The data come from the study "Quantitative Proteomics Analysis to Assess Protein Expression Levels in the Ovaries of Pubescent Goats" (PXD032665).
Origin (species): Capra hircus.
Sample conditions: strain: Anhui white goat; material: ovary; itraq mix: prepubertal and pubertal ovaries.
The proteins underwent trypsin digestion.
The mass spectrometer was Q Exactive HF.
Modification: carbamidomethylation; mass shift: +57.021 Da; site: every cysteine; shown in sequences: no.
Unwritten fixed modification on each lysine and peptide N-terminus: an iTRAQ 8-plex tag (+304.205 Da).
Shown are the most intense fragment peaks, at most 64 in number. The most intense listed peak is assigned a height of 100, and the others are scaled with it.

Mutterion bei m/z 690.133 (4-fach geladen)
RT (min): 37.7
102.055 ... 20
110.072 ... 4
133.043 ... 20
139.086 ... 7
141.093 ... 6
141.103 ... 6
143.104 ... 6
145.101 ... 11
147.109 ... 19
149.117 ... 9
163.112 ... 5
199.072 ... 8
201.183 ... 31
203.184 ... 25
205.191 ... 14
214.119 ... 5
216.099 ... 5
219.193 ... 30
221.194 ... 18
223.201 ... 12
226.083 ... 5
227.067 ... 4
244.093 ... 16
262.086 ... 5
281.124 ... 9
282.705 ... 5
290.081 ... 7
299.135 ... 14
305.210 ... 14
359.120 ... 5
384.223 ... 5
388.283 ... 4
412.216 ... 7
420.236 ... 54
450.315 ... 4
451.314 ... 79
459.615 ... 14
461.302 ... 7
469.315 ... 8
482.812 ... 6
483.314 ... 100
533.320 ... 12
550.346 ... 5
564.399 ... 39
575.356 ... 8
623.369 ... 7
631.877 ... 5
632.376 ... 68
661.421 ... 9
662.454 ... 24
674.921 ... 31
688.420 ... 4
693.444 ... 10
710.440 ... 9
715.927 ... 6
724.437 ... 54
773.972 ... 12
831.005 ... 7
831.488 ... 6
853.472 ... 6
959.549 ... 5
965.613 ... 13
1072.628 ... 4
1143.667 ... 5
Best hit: DLKPSNLAVNEDCELK
Reliability: almost certain
Calculated mass: 2756.5147 Da; Explained intensity: 62%; Residues whose order the peaks leave open: P4-S5, L7-A8, E11-D12
Peaks accounted for:
102.055 ... 20 (imm. E)
110.072 ... 4 (n/a)
133.043 ... 20 (imm. C(cam))
139.086 ... 7 (n/a)
141.093 ... 6 (n/a)
141.103 ... 6 (n/a)
143.104 ... 6 (n/a)
145.101 ... 11 (n/a)
147.109 ... 19 (n/a)
149.117 ... 9 (n/a)
163.112 ... 5 (n/a)
199.072 ... 8 (n/a)
201.183 ... 31 (n/a)
203.184 ... 25 (n/a)
205.191 ... 14 (n/a)
214.119 ... 5 (internal VN)
216.099 ... 5 (internal NE-CO)
219.193 ... 30 (n/a)
221.194 ... 18 (n/a)
223.201 ... 12 (n/a)
226.083 ... 5 (internal NE-H2O)
227.067 ... 4 (n/a)
244.093 ... 16 (internal NE)
262.086 ... 5 (internal CE-CO)
281.124 ... 9 (internal PSN-H2O)
282.705 ... 5 (y2++)
290.081 ... 7 (internal CE)
299.135 ... 14 (internal PSN)
305.210 ... 14 (whole tag)
359.120 ... 5 (internal NED)
384.223 ... 5 (n/a)
388.283 ... 4 (n/a)
412.216 ... 7 (internal PSNL)
420.236 ... 54 (b1)
450.315 ... 4 (n/a)
451.314 ... 79 (y1)
459.615 ... 14 (n/a)
461.302 ... 7 (n/a)
469.315 ... 8 (n/a)
482.812 ... 6 (n/a)
483.314 ... 100 (b3++)
533.320 ... 12 (b2)
550.346 ... 5 (n/a)
564.399 ... 39 (y2)
575.356 ... 8 (b5++)
623.369 ... 7 (b6-H2O++)
631.877 ... 5 (n/a)
632.376 ... 68 (b6++)
661.421 ... 9 (n/a)
662.454 ... 24 (n/a)
674.921 ... 31 (n/a)
688.420 ... 4 (n/a)
693.444 ... 10 (y3)
710.440 ... 9 (n/a)
715.927 ... 6 (b8-NH3++)
724.437 ... 54 (b8++)
773.972 ... 12 (b9++)
831.005 ... 7 (b10++)
831.488 ... 6 (n/a)
853.472 ... 6 (y4)
959.549 ... 5 (n/a)
965.613 ... 13 (b3)
1072.628 ... 4 (n/a)
1143.667 ... 5 (n/a)